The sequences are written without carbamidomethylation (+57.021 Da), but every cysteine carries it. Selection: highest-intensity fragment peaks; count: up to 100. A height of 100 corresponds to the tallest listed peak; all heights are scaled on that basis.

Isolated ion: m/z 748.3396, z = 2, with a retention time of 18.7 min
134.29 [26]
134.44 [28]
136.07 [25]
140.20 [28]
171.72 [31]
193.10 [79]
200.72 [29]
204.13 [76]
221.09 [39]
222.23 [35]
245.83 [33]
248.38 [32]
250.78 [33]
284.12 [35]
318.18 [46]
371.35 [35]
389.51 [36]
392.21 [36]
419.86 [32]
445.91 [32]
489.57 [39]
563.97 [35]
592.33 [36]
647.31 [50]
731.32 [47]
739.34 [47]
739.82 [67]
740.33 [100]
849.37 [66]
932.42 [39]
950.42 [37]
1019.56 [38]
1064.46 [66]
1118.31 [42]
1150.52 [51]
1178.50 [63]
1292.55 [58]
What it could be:
1) GYVEREDTNNNGK 99%
Modifications: none | Calculated mass: 1494.6699 Da | Error: -3.5 ppm | Matched intensity: 50% | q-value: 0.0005 | Residues whose order the peaks leave open: G1-Y2, V3-D7, G12-K13
Ions assigned:
136.07	Imm-Y
193.10	a2
204.13	y2
221.09	b2
318.18	y3
647.31	y6
739.34	precursor-H2O^2
739.82	precursor-NH3^2
740.33	precursor-NH3^2 M+1
849.37	b7
950.42	b8
1064.46	b9
1178.50	b10
1292.55	b11

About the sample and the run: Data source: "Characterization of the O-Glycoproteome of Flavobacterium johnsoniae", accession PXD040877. The biological source of the sample is Flavobacterium johnsoniae UW101. The sample: strain: UW101; extract: SDS-PAGE gel bands, trypsin digest. Proteolytic enzyme: trypsin. Instrument of acquisition: Orbitrap Fusion Lumos.